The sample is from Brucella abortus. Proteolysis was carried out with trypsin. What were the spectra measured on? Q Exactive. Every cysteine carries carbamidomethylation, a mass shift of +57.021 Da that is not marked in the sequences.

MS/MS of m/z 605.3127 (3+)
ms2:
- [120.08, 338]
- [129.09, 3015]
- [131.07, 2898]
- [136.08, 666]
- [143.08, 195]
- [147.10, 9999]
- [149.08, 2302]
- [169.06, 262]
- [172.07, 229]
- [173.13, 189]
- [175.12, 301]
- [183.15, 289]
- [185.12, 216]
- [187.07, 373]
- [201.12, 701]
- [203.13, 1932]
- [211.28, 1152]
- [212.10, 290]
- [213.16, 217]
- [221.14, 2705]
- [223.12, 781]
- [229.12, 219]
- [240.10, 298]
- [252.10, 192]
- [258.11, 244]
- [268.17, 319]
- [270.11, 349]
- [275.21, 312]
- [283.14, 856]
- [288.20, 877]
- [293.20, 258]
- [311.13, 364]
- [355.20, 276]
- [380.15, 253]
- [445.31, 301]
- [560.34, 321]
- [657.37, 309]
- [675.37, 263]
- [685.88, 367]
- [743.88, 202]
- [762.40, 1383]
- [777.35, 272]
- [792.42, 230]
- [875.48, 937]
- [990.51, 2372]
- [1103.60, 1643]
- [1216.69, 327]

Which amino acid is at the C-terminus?
Residue: lysine (K).

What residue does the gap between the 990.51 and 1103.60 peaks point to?
The gap is 113.09, which matches leucine or isoleucine (L/I), residue mass 113.08.

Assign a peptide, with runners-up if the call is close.
* EGAADGPLLDLSDDAVKK, 99%

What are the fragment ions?
b2-H2O 169.06, b2 187.07, b3-H2O 240.10, b3 258.11, internal GPL 268.17, internal DGP 270.11, y2 275.21, b4-H2O 311.13, y4 445.31, y5 560.34, y12(2+) 657.37, y6 675.37, y13(2+) 685.88, y7 762.40, y8 875.48, y9 990.51, y10 1103.60, y11 1216.69

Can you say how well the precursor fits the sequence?
From the calculated m/z, 605.3108, an error of +3.2 ppm follows.

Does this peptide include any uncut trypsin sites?
1 (after K17).